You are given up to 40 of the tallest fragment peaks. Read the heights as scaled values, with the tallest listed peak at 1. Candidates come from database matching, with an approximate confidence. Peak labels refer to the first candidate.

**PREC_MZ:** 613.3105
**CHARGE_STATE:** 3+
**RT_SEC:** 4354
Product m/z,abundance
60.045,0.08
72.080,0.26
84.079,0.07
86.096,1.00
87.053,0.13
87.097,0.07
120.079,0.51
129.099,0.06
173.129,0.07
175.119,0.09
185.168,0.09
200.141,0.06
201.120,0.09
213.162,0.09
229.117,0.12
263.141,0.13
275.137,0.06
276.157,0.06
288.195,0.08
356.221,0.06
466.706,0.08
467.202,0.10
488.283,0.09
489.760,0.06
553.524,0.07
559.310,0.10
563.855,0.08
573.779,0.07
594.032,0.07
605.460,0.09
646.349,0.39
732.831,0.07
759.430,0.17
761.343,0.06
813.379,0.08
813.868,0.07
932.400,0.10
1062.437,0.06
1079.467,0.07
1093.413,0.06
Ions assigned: 175.12 y1 +R, 488.28 y4 +AEL, 559.31 y5 +A, 646.35 y6 +S, 759.43 y7 +I, 275.14 b2 +[Formyl]-VF, 761.34 b6, 932.40 b8 +NG, 466.71 b8++, 1079.47 b9 +F, 1062.44 b9-NH3, 173.13 int IS-CO, 201.12 int IS, 60.05 imm. S, 72.08 imm. V, 84.08 imm. K-NH3, 86.10 imm. L/I, 87.05 imm. N, 120.08 imm. F
Peptide: [Formyl]-VFDKDQNGFISAAELR
Confidence in the match: 80%
Measured neutral mass: 1836.910 Da

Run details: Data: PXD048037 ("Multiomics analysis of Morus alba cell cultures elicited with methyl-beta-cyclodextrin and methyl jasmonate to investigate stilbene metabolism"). The biological source of the sample is Morus alba. Sample details: material: suspension culture cells; extract: total protein, phenol extraction, tryptic digest. Cleaved with trypsin. Acquisition: CID on 6550 iFunnel Q-TOF LC/MS.